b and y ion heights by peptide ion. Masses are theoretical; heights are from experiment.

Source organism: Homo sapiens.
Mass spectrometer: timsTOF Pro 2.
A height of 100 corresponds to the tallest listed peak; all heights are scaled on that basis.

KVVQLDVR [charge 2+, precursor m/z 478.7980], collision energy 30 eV
274.187	100	y2
327.239	34	b3
389.214	16	y3
502.298	66	y4
630.357	41	y5
683.409	36	b6
729.425	89	y6
828.494	17	y7

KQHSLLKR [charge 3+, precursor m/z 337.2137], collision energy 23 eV
303.214	59	y2
377.240	91	y6^2
394.220	77	b3
416.298	84	y3
529.382	100	y4
616.414	91	y5

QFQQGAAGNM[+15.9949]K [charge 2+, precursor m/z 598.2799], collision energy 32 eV
276.134	31	b2
404.193	11	b3
536.250	61	y5
589.273	23	b5
660.310	100	b6
664.308	78	y7
792.367	54	y8
920.425	24	y9

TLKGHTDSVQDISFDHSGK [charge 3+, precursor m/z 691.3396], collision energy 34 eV
291.166	14	y3
377.198	57	b7^2
428.225	37	y4
445.722	38	y8^2
470.248	28	b9^2
503.235	26	y9^2
534.278	31	b10^2
537.314	18	b5
543.252	24	y5
567.265	46	y10^2
591.791	100	b11^2
638.362	6	b6
648.333	6	b12^2
690.321	16	y6
691.849	59	b13^2
777.353	57	y7
840.421	11	b8
865.392	16	y16^2
890.437	28	y8
929.440	30	y17^2
939.489	12	b9
1005.464	32	y9
1067.548	12	b10
1133.522	7	y10
1182.575	18	b11
1644.786	14	b15

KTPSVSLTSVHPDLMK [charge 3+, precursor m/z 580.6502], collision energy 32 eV
278.153	29	y2
391.237	25	y3
420.226	26	y7^2
506.264	38	y4
513.303	100	b5
514.266	60	y9^2
569.317	60	b11^2
600.335	13	b6
603.317	89	y5
614.324	14	y11^2
663.858	27	y12^2
675.357	13	b13^2
707.374	33	y13^2
713.419	51	b7
740.376	81	y6
755.900	28	y14^2
926.476	46	y8
1000.567	12	b10
1027.524	13	y9
1140.608	13	y10
1227.640	64	y11
1326.709	13	y12

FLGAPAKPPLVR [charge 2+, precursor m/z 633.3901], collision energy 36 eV
261.160	63	b2
318.181	100	b3
484.324	45	y4
581.377	13	y5
709.472	12	y6
877.562	64	y8

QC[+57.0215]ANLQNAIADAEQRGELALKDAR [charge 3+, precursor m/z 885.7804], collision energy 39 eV
246.156	28	y2
289.096	64	b2
360.134	38	b3
393.745	12	y7^2
474.177	48	b4
489.278	25	y4
587.261	26	b5
628.857	82	y11^2
693.378	93	y12^2
715.319	22	b6
728.897	54	y13^2
786.410	55	y14^2
786.483	57	y7
821.929	54	y15^2
878.471	55	y16^2
900.399	23	b8
913.990	11	y17^2
915.526	32	y8
971.011	100	y18^2
972.547	11	y9
1035.040	52	y19^2
1084.520	44	b10
1091.582	61	y20^2
1148.604	38	y21^2
1184.122	26	y22^2
1205.593	12	b22^2

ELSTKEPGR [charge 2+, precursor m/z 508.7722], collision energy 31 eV
329.193	100	y3
330.166	27	b3
458.236	44	y4
559.309	13	b5
586.331	43	y5
687.378	34	y6
688.351	15	b6
774.410	56	y7
887.495	22	y8

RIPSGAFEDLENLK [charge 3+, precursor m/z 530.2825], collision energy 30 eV
260.197	41	y2
374.240	12	y3
454.277	14	b4
487.241	12	b9^2
503.282	14	y4
511.299	31	b5
582.336	100	b6
616.366	35	y5
729.404	6	b7
731.393	26	y6
858.447	6	b8
860.436	20	y7
973.474	6	b9
1007.504	6	y8